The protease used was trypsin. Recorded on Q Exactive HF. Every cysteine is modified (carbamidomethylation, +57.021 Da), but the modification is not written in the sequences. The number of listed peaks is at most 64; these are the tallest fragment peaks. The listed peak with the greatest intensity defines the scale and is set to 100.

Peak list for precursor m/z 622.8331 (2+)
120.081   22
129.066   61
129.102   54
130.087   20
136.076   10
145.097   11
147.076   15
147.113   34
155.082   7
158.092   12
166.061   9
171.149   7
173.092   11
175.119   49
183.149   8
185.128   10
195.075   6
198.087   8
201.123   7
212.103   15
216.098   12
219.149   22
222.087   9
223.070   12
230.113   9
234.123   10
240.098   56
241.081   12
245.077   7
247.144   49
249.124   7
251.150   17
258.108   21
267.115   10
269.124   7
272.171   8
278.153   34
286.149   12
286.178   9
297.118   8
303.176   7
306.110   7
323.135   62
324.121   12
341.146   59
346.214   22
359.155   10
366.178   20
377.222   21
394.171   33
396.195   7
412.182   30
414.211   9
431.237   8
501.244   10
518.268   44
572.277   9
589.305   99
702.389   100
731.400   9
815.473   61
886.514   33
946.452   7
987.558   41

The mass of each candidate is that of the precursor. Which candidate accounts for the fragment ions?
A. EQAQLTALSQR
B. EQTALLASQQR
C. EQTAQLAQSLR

The answer is B.

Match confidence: confident
Ion assignments: 702.389: y6; 589.305: y5; 815.473: y7; 341.146: b3-H2O; 240.098: b2-H2O; 175.119: y1; 518.268: y4; 987.558: y9; 886.514: y8; 412.182: b4-H2O; 258.108: b2; 286.149: y2-NH3; 216.098: int. SQ; 241.081: b2-NH3; 158.092: y1-NH3; 173.092: int. TA; 145.097: int. TA-CO; 359.155: b3; 185.128: int. AL; 501.244: y4-NH3; 286.178: int. TAL; 572.277: y5-NH3; 414.211: y3-NH3; 230.113: a2; 431.237: y3; 198.087: int. SQ-H2O; 303.176: y2; 155.082: int. TA-H2O